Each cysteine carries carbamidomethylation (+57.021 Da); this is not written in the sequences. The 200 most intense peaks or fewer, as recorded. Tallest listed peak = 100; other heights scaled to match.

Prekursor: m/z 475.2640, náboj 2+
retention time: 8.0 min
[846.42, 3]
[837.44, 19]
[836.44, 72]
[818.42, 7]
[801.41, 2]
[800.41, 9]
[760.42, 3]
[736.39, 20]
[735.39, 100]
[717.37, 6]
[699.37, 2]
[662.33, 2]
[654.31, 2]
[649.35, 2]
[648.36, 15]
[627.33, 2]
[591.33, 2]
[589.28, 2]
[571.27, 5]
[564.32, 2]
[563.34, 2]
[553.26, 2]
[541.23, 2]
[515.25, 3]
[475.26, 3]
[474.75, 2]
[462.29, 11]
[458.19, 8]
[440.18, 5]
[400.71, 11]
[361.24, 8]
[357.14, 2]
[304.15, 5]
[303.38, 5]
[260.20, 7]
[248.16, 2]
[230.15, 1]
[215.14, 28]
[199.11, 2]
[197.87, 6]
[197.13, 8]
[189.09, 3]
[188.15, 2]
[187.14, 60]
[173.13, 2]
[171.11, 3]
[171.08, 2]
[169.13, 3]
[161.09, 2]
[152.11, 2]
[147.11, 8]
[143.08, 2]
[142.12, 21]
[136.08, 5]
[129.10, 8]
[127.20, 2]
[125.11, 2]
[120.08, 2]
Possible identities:
1. ITSGETTLK (almost certain, 99%)
Mods: none; Chemical formula: C40H72N10O16; Theoretical neutral mass: 948.5128 Da; Precursor mass error: +0.7 ppm; Cleavages seen: 8 of 8; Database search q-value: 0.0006
Peak identities: y7 at 735.39; y8 at 836.44; a2 at 187.14; b2 at 215.14; y7 isotope at 736.39; y8 isotope at 837.44; y6 at 648.36; y4 at 462.29; y1-H2O at 129.10; y1 at 147.11; b2-H2O at 197.13; y3 at 361.24; y8-H2O at 818.42; y2 at 260.20; y7-H2O at 717.37; b6-H2O at 571.27; internal TS at 189.09; y5 at 591.33; internal TS-CO at 161.09; internal TS-H2O at 171.08; b6 at 589.28; a2 isotope at 188.15

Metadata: Digestion: trypsin. Which fragmentation method? HCD.